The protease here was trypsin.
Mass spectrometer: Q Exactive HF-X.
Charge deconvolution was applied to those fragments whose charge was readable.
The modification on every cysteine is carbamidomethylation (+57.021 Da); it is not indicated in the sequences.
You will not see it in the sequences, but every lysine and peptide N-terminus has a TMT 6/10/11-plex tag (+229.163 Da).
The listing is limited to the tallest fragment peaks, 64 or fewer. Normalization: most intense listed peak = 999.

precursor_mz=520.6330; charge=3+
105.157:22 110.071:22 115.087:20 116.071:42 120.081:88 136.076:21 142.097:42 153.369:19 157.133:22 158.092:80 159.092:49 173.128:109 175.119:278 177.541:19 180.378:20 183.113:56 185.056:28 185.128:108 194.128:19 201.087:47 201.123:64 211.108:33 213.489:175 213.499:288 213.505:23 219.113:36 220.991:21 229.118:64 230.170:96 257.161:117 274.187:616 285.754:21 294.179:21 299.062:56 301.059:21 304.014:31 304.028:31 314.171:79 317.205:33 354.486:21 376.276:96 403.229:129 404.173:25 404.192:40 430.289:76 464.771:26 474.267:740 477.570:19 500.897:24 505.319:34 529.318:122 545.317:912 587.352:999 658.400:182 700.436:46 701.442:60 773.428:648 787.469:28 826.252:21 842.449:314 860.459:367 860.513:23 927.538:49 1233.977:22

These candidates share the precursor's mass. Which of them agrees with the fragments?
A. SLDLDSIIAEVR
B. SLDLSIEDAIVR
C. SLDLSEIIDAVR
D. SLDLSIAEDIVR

SLDLDSIIAEVR, labeled A. Matched b and y ions: 14 for A, 6 for B, 6 for C and 6 for D.

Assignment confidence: 99%
Ions assigned: 157.13 [int(IA-CO)]; 158.09 [y1-NH3]; 173.13 [int(SI-CO)]; 175.12 [y1]; 183.11 [int(SI-H2O)]; 185.13 [int(IA)]; 201.09 [int(AE)]; 201.12 [int(SI)]; 229.12 [int(LD)]; 230.17 [cleaved tag]; 257.16 [y2-NH3]; 274.19 [y2]; 294.18 [y5^2]; 314.17 [int(IAE)]; 317.21 [b1]; 403.23 [y3]; 430.29 [b2]; 474.27 [y4]; 545.32 [b3]; 587.35 [y5]; 658.40 [b4]; 700.44 [y6]; 773.43 [b5]; 787.47 [y7]; 842.45 [b6-H2O]; 860.46 [b6]